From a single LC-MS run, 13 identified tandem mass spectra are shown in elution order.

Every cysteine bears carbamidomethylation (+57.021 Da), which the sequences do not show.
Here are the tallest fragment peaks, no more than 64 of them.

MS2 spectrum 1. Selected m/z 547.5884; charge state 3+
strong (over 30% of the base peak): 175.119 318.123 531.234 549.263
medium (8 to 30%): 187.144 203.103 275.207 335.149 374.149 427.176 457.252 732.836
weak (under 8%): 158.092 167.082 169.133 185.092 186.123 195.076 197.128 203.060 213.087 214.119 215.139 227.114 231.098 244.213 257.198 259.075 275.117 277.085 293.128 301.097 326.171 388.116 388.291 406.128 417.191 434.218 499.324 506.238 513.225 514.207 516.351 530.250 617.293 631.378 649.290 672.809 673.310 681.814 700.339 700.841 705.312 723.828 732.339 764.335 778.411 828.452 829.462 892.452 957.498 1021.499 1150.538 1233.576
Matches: {"ITEM[+15.9949]EENM[+15.9949]DQLKK": "90%"}
Error: +0.0 ppm
Explained intensity: 20%
From protein: Myosin heavy chain (EHI_140720, C4M3P4)
Location: 1151-1163
Marked peaks:
  187.14 a2
  197.13 b2-H2O
  215.14 b2
  257.20 y2-H2O
  275.21 y2
  326.17 b3-H2O
  388.29 y3
  499.32 y4-NH3
  516.35 y4
  617.29 y10-CH4SO 2+
  631.38 y5
  649.29 y10 2+
  732.34 y12-CH4SO 2+
  732.84 y12-CH4SO 2+ isotope
  764.34 y12 2+
  778.41 y6
  828.45 y7-CH4SO
  829.46 y7-CH4SO isotope
  892.45 y7
  957.50 y8-CH4SO
  1021.50 y8
  1150.54 y9
  1233.58 y10-CH4SO

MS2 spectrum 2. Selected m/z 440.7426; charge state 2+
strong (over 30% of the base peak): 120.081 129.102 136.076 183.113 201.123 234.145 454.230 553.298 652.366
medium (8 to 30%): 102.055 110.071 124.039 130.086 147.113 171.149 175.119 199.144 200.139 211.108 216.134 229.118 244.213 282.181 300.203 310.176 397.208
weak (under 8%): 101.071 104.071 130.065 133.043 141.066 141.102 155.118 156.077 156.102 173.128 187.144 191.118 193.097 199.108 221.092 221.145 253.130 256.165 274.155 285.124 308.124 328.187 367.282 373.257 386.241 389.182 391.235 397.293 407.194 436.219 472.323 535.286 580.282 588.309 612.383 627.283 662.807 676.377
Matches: {"EVVVGYSK": "99%"}
Error: +0.5 ppm
Explained intensity: 68%
From protein: Glutamate synthase beta subunit, putative (EHI_110520, C4LUA1)
Location: 23-30
Marked peaks:
  102.06 a1
  129.10 y1-H2O
  130.09 y1-NH3
  136.08 Y immonium
  147.11 y1
  171.15 int. VV-CO
  193.10 int. GY-CO
  199.14 int. VV
  201.12 a2
  211.11 b2-H2O
  216.13 y2-H2O
  221.09 int. GY
  229.12 b2
  234.15 y2
  256.17 int. VVG
  308.12 int. GYS
  310.18 b3-H2O
  328.19 b3
  397.21 y3
  407.19 int. VGYS
  436.22 y4-H2O
  454.23 y4
  535.29 y5-H2O
  553.30 y5
  652.37 y6

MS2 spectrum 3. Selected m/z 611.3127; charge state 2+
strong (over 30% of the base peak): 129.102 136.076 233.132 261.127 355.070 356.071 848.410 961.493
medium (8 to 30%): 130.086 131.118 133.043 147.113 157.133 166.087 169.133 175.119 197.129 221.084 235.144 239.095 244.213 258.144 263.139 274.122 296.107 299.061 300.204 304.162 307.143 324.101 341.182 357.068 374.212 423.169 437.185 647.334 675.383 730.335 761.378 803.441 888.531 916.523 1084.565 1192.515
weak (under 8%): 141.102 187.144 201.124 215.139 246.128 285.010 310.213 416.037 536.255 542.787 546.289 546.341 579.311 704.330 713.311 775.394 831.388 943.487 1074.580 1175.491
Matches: {"M[+15.9949]ILSNTLEER": "99%"}
Error: +3.1 ppm
Explained intensity: 34%
From protein: Pyruvate, phosphate dikinase (PPDK, P37213)
Location: 578-587
Marked peaks:
  175.12 y1
  197.13 b2-CH4SO
  233.13 a2
  261.13 b2
  304.16 y2
  310.21 b3-CH4SO
  374.21 b3
  546.29 y4
  579.31 p-CH4SO 2+
  647.33 y5
  761.38 y6
  831.39 y7-NH3
  848.41 y7
  943.49 y8-H2O
  961.49 y8
  1074.58 y9
Further peaks fit a co-eluting peptide: RLYLEQICK [z=2] - y1 147.11, y2 307.14, b4 546.34, b5 675.38, b6 803.44, b7 916.52

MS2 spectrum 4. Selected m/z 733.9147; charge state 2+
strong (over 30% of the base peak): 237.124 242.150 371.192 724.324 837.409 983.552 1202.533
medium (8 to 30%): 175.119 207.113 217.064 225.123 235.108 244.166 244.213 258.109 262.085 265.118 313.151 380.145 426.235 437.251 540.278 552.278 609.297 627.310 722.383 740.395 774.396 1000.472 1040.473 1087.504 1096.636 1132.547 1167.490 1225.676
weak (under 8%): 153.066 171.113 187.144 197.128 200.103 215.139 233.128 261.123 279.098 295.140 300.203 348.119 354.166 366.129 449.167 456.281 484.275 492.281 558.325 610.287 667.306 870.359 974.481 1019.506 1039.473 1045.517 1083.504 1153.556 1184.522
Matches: {"IQEIPSQINSIPK": "90%"}
Error: +0.5 ppm
Explained intensity: 38%
From protein: Leucine rich repeat / protein phosphatase 2C domain containing protein (EHI_167290, C4MAF8)
Location: 41-53
Marked peaks:
  225.12 b2-NH3
  242.15 b2
  244.17 y2
  295.14 int. PSQ-H2O
  313.15 int. PSQ
  354.17 b3-NH3
  371.19 b3
  426.24 int. IPSQ
  456.28 a4
  484.28 b4
  492.28 y9 2+
  540.28 int. PSQIN
  558.33 y5
  627.31 int. PSQINS
  983.55 y9
  1096.64 y10
  1225.68 y11

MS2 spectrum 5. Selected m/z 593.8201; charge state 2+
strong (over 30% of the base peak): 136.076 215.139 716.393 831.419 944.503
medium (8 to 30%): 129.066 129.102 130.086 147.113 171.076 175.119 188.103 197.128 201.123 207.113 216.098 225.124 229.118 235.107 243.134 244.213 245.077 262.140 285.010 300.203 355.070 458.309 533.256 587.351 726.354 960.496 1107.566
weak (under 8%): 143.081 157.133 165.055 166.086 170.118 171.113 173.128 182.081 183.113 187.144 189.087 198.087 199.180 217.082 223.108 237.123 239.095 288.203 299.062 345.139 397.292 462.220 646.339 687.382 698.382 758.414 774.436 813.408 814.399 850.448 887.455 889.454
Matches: {"EIIDEEGLIR": "99%"}
Error: +1.3 ppm
Explained intensity: 53%
From protein: D-3-phosphoglycerate dehydrogenase, putative (EHI_060860, A0A8U0WPL1)
Location: 219-228
Marked peaks:
  171.11 int. GL
  175.12 y1
  201.12 int. ID-CO
  215.14 a2
  217.08 int. DE-CO
  225.12 b2-H2O
  229.12 int. ID
  243.13 b2
  245.08 int. DE
  288.20 y2
  458.31 y4
  587.35 y5
  698.38 y6-H2O
  716.39 y6
  813.41 y7-H2O
  814.40 y7-NH3
  831.42 y7
  944.50 y8
Further peaks fit a co-eluting peptide: NTLSEQFADKIAAEDK [z=3] - y1 147.11, b2 216.10, y2 262.14, y4 462.22, y5 533.26, y6 646.34, y7 774.44, y9 960.50, y10 1107.57

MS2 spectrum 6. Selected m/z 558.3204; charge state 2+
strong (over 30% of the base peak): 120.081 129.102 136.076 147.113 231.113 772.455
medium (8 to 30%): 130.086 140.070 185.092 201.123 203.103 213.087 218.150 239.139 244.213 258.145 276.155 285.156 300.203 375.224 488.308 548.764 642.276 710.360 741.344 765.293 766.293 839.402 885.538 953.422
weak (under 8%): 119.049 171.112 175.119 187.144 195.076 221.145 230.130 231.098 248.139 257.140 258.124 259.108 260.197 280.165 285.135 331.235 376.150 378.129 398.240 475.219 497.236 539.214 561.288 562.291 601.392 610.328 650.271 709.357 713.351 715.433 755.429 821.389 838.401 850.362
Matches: {"ETLGNLLVEK": "99%"}
Error: +2.6 ppm
Explained intensity: 32%
From protein: Uncharacterized protein (EHI_070700, C4M5S1)
Location: 567-576
Marked peaks:
  129.10 y1-H2O
  130.09 y1-NH3
  147.11 y1
  203.10 a2
  213.09 b2-H2O
  231.10 b2
  258.15 y2-H2O
  276.16 y2
  285.16 int. LGN
  375.22 y3
  398.24 int. LGNL
  488.31 y4
  497.24 b5-H2O
  601.39 y5
  715.43 y6
  755.43 y7-NH3
  772.46 y7
  885.54 y8

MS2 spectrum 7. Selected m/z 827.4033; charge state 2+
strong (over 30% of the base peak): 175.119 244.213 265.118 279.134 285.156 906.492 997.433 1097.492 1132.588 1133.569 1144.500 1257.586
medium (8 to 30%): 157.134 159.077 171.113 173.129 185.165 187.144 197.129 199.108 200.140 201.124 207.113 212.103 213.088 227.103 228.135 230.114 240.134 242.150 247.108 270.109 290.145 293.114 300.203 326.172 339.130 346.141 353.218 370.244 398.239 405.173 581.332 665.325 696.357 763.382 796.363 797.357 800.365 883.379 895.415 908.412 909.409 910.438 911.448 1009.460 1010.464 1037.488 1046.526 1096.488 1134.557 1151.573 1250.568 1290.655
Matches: {"EYAGTPEPIDISSFK": "90%"}
Error: -0.8 ppm
Explained intensity: 15%
From protein: Rap/Ran GTPase activating protein, putative (EHI_108700, C4M834)
Location: 684-698
Marked peaks:
  265.12 a2
  293.11 b2
  346.14 b3-H2O
  581.33 y5
  696.36 y6
  906.49 y8
  1132.59 y10
  1290.66 y12

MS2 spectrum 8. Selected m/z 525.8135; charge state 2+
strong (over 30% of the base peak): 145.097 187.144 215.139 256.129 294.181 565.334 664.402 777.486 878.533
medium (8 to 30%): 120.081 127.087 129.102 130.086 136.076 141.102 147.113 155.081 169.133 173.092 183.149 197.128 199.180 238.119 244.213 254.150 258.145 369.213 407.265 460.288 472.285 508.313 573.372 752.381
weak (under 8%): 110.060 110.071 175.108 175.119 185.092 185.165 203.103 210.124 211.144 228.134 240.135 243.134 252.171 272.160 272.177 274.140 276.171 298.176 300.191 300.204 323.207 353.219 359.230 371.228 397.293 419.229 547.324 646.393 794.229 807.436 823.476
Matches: {"ATTLVGTLFK": "99%"}
Error: +0.3 ppm
Explained intensity: 72%
From protein: Importin beta family protein 3 (EHI_098340, C4LXB7)
Location: 712-721
Marked peaks:
  120.08 F immonium
  129.10 y1-H2O
  130.09 y1-NH3
  145.10 a2
  147.11 y1
  155.08 b2-H2O
  173.09 b2
  175.11 int. TT-CO
  185.09 int. TT-H2O
  187.14 int. TL-CO
  197.13 int. TL-H2O
  203.10 int. TT
  215.14 int. TL
  240.14 int. VGT-H2O
  254.15 int. GTL-H2O
  256.13 b3-H2O
  258.15 int. VGT
  272.16 int. GTL
  274.14 b3
  276.17 y2-H2O
  294.18 y2
  369.21 b4-H2O
  371.23 int. TLVG
  407.27 y3
  419.23 int. GTLF
  508.31 y4
  547.32 y5-H2O
  565.33 y5
  646.39 y6-H2O
  664.40 y6
  777.49 y7
  878.53 y8

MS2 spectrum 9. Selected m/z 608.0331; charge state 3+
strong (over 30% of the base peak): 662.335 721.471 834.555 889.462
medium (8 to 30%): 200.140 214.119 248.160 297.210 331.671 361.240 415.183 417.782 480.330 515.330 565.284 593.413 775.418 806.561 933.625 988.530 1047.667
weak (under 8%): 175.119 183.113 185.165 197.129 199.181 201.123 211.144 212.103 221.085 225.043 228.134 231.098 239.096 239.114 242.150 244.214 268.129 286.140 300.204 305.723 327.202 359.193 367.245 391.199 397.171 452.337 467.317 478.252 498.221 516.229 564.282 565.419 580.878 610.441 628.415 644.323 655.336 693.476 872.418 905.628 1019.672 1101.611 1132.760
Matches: {"RPLILQLVNLPSTETK": "99%"}
Error: +2.8 ppm
Explained intensity: 87%
From protein: Dynamin-1-like protein, putative (EHI_013180, C4LX84)
Location: 61-76
Marked peaks:
  175.12 b3-H2O 2+
  200.14 int. NL-CO
  211.14 int. PL
  214.12 int. VN
  228.13 int. NL
  231.10 int. TE
  242.15 int. LQ
  248.16 y2
  268.13 int. PST-H2O
  286.14 int. PST
  297.21 b5 2+
  327.20 int. LVN
  331.67 y6 2+
  359.19 y3-H2O
  361.24 b6 2+
  367.25 b3
  415.18 int. PSTE
  417.78 b7 2+
  452.34 a4
  467.32 b8 2+
  478.25 y4
  480.33 b4
  515.33 b9-H2O 2+
  516.23 int. PSTET
  565.28 y5
  565.42 a5
  580.88 b10 2+
  593.41 b5
  644.32 y6-H2O
  662.34 y6
  693.48 a6
  721.47 b6
  775.42 y7
  806.56 a7
  834.56 b7
  889.46 y8
  905.63 a8
  933.63 b8
  988.53 y9
  1019.67 a9
  1047.67 b9
  1101.61 y10

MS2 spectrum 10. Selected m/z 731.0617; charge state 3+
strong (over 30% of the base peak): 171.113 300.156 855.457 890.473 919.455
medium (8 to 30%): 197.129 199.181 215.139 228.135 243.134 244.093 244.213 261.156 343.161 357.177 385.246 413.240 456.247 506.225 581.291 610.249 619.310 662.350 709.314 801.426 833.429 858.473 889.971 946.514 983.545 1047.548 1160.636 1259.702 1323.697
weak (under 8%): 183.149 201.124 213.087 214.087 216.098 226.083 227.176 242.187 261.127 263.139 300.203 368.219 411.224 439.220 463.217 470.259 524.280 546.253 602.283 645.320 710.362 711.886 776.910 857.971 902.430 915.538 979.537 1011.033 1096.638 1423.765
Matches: {"GLEILNEVYLKPIVM[+15.9949]SDNK": "99%"}
Error: +1.2 ppm
Explained intensity: 84%
From protein: Rho guanine nucleotide exchange factor, putative (EHI_005910, C4M2M6)
Marked peaks:
  171.11 b2
  199.18 int. IL-CO
  215.14 int. LE-CO
  216.10 int. NE-CO
  226.08 int. NE-H2O
  227.18 int. IL
  228.14 int. LN
  242.19 int. LK
  243.13 int. LE
  244.09 int. NE
  261.16 y2
  263.14 int. VY
  300.16 b3
  343.16 int. NEV
  357.18 int. LNE
  385.25 a4
  413.24 b4
  456.25 int. LNEV
  463.22 y4
  470.26 int. EILN
  506.23 int. NEVY
  524.28 y9 2+
  546.25 y5-CH4SO
  610.25 y5
  645.32 y6-CH4SO
  662.35 y11 2+
  709.31 y6
  711.89 y12 2+
  801.43 y14-CH4SO 2+
  833.43 y14 2+
  855.46 y8-CH4SO
  857.97 y15-CH4SO 2+
  858.47 y15-CH4SO 2+ isotope
  889.97 y15 2+
  890.47 y15 2+ isotope
  902.43 y8-NH3
  919.46 y8
  946.51 y16 2+
  1011.03 y17 2+
  1047.55 y9
  1096.64 y10-CH4SO
  1160.64 y10
  1259.70 y11-CH4SO
  1323.70 y11

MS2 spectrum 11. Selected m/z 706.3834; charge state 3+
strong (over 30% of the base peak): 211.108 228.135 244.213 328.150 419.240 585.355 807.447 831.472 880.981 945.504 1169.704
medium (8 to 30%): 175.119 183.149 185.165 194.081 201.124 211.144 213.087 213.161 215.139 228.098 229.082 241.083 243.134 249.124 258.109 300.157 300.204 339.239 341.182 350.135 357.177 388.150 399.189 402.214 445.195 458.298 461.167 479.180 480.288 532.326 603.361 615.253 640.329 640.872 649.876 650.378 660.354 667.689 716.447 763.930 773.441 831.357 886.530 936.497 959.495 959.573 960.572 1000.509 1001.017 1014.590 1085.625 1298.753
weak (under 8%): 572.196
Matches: {"VQEFSDIEPLKDIAIPFR": "99%"}
Error: +3.7 ppm
Explained intensity: 66%
From protein: Regulator of nonsense transcripts, putative (EHI_035550, C4LXY5)
Location: 865-882
Marked peaks:
  175.12 y1
  183.15 int. PL-CO
  211.11 b2-NH3
  211.14 int. PL
  215.14 int. IE-CO
  228.14 b2
  243.13 int. IE
  258.11 int. QE
  300.16 int. DIA
  339.24 int. PLK
  350.14 int. FSD
  357.18 b3
  402.21 y3-NH3
  419.24 y3
  445.20 int. SDIE
  479.18 int. EFSD
  480.29 y8 2+
  532.33 y4
  585.36 y10 2+
  603.36 y5
  640.87 y11-H2O 2+
  649.88 y11 2+
  650.38 y11 2+ isotope
  716.45 y6
  763.93 y13 2+
  807.45 y14 2+
  831.47 y7
  880.98 y15 2+
  936.50 y16-H2O 2+
  945.50 y16 2+
  959.57 y8
  960.57 y8 isotope
  1001.02 y17-NH3 2+
  1169.70 y10
  1298.75 y11

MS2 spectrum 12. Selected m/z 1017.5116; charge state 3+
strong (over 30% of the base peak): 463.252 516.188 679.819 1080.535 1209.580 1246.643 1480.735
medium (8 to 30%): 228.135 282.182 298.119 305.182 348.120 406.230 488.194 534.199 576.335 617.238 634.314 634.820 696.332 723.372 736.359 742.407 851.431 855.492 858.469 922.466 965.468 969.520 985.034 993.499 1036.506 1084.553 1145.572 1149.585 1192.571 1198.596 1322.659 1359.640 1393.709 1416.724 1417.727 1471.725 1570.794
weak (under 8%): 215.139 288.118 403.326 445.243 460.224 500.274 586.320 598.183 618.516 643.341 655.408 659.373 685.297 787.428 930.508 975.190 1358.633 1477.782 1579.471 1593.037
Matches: {"KNITEGVINDNCLVSAIESAAQM[+15.9949]IGTTGK": "99%"}
Error: +2.3 ppm
Explained intensity: 58%
From protein: Protein transport protein Sec24, putative (EHI_048310, A0A8U0WPL7)
Location: 379-407
Marked peaks:
  215.14 int. IT
  228.14 int. NI
  288.12 int. TEG
  305.18 y3
  406.23 y4
  445.24 y5-H2O
  460.22 int. CLVS
  463.25 y5
  576.34 y6
  586.32 b5
  643.34 b6
  659.37 y7-CH4SO
  679.82 b12 2+
  723.37 y7
  736.36 b13 2+
  742.41 b7
  787.43 y8-CH4SO
  851.43 y8
  855.49 b8
  858.47 y9-CH4SO
  922.47 y9
  993.50 y10
  1080.54 y11
  1084.55 b10
  1145.57 y12-CH4SO
  1198.60 b11
  1209.58 y12
  1322.66 y13
  1358.63 b12
  1393.71 y14
  1416.72 y15-CH4SO
  1417.73 y15-CH4SO isotope
  1471.73 b13
  1480.74 y15
  1570.79 b14

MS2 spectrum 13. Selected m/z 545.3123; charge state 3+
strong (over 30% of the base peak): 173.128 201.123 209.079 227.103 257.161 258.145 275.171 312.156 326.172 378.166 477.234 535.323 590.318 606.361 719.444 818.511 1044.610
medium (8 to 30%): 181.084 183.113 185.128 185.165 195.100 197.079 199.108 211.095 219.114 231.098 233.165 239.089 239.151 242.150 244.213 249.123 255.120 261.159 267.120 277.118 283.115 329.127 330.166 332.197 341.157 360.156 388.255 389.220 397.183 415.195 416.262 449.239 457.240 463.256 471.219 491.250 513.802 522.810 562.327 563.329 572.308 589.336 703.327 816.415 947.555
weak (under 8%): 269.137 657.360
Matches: {"VTEFIPEVIAFIQK": "99%"}
Error: +1.5 ppm
Explained intensity: 79%
From protein: cysteine--tRNA ligase (EHI_169700, C4M8V1)
Location: 215-228
Marked peaks:
  173.13 a2
  183.11 b2-H2O
  185.13 int. IA
  199.11 int. PE-CO
  201.12 b2
  219.11 int. AF
  227.10 int. PE
  231.10 int. TE
  233.17 int. FI-CO
  242.15 int. IQ
  249.12 int. EF-CO
  257.16 y2-H2O
  258.15 y2-NH3
  261.16 int. FI
  275.17 y2
  277.12 int. EF
  312.16 b3-H2O
  326.17 int. PEV
  330.17 b3
  332.20 int. IAF
  360.16 int. TEF-H2O
  378.17 int. TEF
  388.26 y3
  389.22 int. FIQ
  449.24 a4
  477.23 b4
  491.25 int. TEFI
  513.80 y9-H2O 2+
  522.81 y9 2+
  535.32 y4
  562.33 a5
  572.31 b5-H2O
  589.34 y5-NH3
  590.32 b5
  606.36 y5
  657.36 int. PEVIAF
  719.44 y6
  816.42 b7
  818.51 y7
  947.56 y8
  1044.61 y9

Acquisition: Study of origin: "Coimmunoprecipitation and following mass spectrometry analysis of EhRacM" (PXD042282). The specimen is from Entamoeba histolytica HM-1:IMSS. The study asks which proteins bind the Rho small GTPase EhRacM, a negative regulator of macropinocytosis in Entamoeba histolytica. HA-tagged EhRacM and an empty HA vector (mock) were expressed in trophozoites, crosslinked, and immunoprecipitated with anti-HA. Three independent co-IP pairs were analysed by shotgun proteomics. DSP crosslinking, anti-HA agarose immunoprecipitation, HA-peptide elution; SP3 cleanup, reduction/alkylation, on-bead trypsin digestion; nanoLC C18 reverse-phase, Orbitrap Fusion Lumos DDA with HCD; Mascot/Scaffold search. The sample: strain: HM-1:IMSS; material: trophozoites; genotype: HA-EhRacM overexpression; treatment: DSP crosslinking; medium: BIS medium; extract: anti-HA co-immunoprecipitation eluate. The proteins underwent trypsin digestion. These spectra were measured on Orbitrap Fusion Lumos.